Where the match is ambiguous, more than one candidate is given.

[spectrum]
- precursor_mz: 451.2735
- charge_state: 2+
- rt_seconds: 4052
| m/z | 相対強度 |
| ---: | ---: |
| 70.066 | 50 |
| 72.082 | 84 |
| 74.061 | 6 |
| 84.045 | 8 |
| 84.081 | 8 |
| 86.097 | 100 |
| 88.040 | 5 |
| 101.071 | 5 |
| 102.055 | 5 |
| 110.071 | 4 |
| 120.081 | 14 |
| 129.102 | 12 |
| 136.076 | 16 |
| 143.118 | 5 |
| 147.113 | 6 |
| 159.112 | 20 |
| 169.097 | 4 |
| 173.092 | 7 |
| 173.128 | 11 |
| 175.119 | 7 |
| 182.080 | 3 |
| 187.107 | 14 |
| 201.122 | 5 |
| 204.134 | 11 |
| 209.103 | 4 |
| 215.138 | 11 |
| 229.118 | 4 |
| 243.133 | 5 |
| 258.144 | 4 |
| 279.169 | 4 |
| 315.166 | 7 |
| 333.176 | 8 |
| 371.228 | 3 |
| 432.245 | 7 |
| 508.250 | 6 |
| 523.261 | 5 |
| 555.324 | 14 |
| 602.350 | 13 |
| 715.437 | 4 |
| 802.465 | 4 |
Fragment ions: 147.113 y1 +K | 204.134 y2 +G | 333.176 y3 +E | 432.245 y4 +V | 602.350 y6 +GL | 715.437 y7 +L | 802.465 y8 +S | 187.107 b2 +VS | 129.102 y1-H2O | 315.166 y3-H2O | 169.097 b2-H2O | 159.112 a2 | 173.128 internal-SL-CO | 201.122 internal-SL | 229.118 internal-VE | 258.144 internal-SLG | 371.228 internal-SLGL | 72.082 Imm-V | 84.045 Imm-E-H2O | 84.081 Imm-K-NH3 | 86.097 Imm-L/I | 102.055 Imm-E
Sequence: VSLGLVEGK, 99%
Chemical formula: C40H72N10O13; Precursor mass error: +4.9 ppm; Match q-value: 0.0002; Precursor neutral mass: 900.532 Da

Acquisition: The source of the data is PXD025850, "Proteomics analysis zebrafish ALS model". This sample is of Danio rerio origin. Proteomics of 6 day old zebrafish larvae comparing a stable C9orf72 knockdown line (C9-miR, synthetic miRNA) with wild-type siblings. The study asks how reduced C9orf72 function alters the larval proteome in an ALS/FTD model. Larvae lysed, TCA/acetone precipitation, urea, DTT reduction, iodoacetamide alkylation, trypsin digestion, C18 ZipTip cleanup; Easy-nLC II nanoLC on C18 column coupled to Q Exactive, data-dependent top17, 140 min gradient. The sample: material: whole larvae; time: 6 days post fertilization. Enzyme: trypsin. Spectrometer: Q Exactive.